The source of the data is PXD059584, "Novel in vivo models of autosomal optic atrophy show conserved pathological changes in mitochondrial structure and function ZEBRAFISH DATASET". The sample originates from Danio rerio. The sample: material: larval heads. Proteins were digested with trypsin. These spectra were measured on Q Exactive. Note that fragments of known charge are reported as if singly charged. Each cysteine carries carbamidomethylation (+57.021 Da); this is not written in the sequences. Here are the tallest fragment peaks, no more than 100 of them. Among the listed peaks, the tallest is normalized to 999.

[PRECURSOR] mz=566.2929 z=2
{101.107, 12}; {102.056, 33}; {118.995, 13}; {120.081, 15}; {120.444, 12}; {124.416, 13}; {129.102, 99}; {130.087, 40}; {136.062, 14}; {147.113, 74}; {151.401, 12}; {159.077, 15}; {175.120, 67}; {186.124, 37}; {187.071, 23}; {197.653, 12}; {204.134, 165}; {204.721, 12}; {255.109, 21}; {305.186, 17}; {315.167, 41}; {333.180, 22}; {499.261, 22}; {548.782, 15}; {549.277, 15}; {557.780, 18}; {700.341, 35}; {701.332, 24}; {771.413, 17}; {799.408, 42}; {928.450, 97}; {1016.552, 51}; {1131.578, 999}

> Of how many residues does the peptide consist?
10 residues in total.

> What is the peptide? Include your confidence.
DRVQSNVEGK
Match confidence: 99%

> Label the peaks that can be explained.
147.113 [y1], 204.134 [y2], 333.180 [y3], 1016.552 [y9], 499.261 [b4], 700.341 [b6], 799.408 [b7], 928.450 [b8], 129.102 [y1-H2O], 130.087 [y1-NH3], 186.124 [y2-H2O], 315.167 [y3-H2O], 255.109 [b2-NH3], 771.413 [a7], 557.780 [p-NH3++], 1131.578 [p], 101.107 [imm. K], 102.056 [imm. E]

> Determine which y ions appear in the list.
y1, y2, y3 and y9.

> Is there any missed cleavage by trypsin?
Missed cleavage count: 1; located after R2.

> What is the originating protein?
Peripherin-2 (prph2b, Q6PBN3), residues 194 to 203.